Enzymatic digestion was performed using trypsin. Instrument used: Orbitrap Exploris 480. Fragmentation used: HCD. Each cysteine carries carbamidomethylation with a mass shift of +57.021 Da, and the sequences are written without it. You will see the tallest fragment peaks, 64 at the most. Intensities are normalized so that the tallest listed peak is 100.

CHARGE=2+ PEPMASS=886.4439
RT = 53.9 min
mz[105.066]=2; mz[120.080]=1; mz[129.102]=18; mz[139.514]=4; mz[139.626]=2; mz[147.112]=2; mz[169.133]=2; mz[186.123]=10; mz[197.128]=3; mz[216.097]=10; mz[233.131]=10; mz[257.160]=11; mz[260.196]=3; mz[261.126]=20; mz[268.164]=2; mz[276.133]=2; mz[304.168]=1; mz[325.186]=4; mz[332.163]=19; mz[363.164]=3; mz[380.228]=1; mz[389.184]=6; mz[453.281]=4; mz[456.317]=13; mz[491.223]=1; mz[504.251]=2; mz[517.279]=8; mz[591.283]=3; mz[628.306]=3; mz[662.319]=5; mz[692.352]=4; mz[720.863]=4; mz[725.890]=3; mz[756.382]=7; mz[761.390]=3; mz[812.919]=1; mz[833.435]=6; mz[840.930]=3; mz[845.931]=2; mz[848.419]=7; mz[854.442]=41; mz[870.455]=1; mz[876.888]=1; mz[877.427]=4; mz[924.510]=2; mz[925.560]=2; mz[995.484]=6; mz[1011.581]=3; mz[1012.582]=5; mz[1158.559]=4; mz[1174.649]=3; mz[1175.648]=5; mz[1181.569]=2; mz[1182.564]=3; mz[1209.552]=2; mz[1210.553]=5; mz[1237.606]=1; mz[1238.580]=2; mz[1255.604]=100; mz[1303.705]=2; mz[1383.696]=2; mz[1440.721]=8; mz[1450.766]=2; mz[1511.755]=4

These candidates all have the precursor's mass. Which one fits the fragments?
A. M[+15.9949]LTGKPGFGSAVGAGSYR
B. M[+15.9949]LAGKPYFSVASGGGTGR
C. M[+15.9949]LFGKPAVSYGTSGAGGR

Choice B, M[+15.9949]LAGKPYFSVASGGGTGR.

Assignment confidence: 99%
Assignments: 504.25 [y6]; 591.28 [y7]; 662.32 [y8]; 761.39 [y9]; 848.42 [y10]; 995.48 [y11]; 1158.56 [y12]; 1255.60 [y13]; 628.31 [y13^2]; 1383.70 [y14]; 692.35 [y14^2]; 1440.72 [y15]; 720.86 [y15^2]; 1511.76 [y16]; 756.38 [y16^2]; 812.92 [y17^2]; 261.13 [b2]; 332.16 [b3]; 389.18 [b4]; 517.28 [b5]; 1238.58 [y13-NH3]; 197.13 [b2-CH4SO]; 268.16 [b3-CH4SO]; 325.19 [b4-CH4SO]; 453.28 [b5-CH4SO]; 233.13 [a2]; 304.17 [a3]; 854.44 [p-CH4SO^2]; 877.43 [p-H2O^2]; 186.12 [int GK]; 216.10 [int ASG]; 257.16 [int AGK]; 120.08 [F immonium]